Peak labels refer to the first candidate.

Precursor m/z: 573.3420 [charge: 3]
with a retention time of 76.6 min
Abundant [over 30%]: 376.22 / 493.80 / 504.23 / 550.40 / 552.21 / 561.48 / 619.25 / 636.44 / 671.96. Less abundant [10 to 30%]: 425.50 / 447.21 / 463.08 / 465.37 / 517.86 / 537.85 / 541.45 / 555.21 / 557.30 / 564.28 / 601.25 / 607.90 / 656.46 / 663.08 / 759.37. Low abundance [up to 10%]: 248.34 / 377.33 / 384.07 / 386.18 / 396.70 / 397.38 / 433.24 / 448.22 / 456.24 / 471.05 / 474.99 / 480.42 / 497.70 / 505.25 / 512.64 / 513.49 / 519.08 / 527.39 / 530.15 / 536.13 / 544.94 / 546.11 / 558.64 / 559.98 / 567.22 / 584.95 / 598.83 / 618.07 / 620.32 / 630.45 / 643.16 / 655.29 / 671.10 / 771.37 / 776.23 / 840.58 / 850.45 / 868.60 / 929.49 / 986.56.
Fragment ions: 376.22 (y1), 447.21 (y2), 504.23 (y3), 619.25 (y4), 480.42 (y7^2), 544.94 (y8^2), 630.45 (b4), 759.37 (b5), 929.49 (b6), 465.37 (b6^2), 986.56 (b7), 493.80 (b7^2), 550.40 (b8^2), 607.90 (b9^2), 636.44 (b10^2), 671.96 (b11^2), 771.37 (y6-H2O), 456.24 (b6-H2O^2), 541.45 (b8-H2O^2), 601.25 (y9^2 or y4-H2O), 567.22 (precursor-H2O^3), 377.33 (y1 iso1), 448.22 (y2 iso1), 505.25 (y3 iso1), 620.32 (y4 iso1)
Call: (tmt)-SSLLEK(ac)GLDGAK(tmt)
Assignment confidence: 99%
Molecular formula: C70[13C]8H134N16[15N]2O24
Precursor mass error: +0.8 ppm
Intensity explained: 57%
Bonds covered: 8 of 11
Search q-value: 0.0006
Precursor neutral mass: 1717.004 Da
Residues whose order the peaks leave open: S1-L4

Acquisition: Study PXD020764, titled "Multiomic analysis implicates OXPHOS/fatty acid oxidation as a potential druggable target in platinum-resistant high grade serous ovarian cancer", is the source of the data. Source species: Homo sapiens. Sample details: material: cells; health: high grade serous ovarian cancer; extract: acetyl-lysine peptide enrichment (acetylome); multiplexed conditions: cell line pairs (platinum-sensitive and resistant), carboplatin 8 h, 24 h or vehicle, plus bridge channel. Digest: trypsin. How were the spectra acquired? On Orbitrap Fusion, using CID. Fragment masses are of low resolution, good to about 0.5 m/z.